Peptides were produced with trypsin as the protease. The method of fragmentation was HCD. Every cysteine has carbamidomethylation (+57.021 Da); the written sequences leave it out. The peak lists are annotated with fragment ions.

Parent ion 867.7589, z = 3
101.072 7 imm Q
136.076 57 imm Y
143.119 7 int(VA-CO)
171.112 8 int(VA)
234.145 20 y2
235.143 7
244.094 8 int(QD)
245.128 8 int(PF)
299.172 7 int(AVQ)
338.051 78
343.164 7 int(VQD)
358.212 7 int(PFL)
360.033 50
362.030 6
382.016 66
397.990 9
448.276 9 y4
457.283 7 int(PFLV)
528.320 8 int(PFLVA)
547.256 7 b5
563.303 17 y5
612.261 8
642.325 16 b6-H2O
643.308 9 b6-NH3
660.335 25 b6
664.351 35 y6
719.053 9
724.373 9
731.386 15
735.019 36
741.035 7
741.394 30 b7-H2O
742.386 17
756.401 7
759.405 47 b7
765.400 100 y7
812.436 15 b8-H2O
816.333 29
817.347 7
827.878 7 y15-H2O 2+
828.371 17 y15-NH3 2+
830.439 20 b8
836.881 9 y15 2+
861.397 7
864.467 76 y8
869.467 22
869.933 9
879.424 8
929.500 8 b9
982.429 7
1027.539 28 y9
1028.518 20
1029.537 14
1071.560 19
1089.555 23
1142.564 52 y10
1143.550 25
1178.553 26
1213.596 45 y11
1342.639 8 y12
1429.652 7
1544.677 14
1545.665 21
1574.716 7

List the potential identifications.
TSNPFLVAVQDSEADYVTTDTLSK
Probability: 0.99